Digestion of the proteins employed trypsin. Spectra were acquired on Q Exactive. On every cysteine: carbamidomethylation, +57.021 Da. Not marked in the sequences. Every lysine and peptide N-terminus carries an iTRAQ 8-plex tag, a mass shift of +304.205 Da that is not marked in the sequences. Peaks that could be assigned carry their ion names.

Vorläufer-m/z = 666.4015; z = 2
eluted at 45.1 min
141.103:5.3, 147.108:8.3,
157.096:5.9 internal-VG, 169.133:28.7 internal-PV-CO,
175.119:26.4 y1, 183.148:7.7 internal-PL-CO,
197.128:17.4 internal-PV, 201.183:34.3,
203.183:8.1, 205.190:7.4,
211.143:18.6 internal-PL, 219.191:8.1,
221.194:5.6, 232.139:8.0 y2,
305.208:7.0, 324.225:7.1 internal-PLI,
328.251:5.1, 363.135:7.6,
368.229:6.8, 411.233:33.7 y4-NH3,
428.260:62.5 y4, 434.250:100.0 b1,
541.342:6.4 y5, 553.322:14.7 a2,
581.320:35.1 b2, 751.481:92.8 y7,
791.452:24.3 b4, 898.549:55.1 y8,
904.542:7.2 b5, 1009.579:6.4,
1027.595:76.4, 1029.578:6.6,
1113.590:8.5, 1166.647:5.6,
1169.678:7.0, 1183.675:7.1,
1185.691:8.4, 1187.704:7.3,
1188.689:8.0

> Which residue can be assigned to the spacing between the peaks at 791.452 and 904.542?
Here the gap is 113.090, a match for leucine or isoleucine (L/I) with its residue mass of 113.084.

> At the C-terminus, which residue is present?
R = arginine.

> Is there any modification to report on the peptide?
No modifications to list.

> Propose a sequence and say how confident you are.
EFPLIPVGR
Match confidence: 99%
Competing matches: nothing close

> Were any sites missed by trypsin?
None present.

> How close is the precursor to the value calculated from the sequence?
Taking 666.4031 as the calculated m/z, the error equals -2.3 ppm.

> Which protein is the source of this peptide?
Catalase (cat, B9VJF7), residues 306 to 314.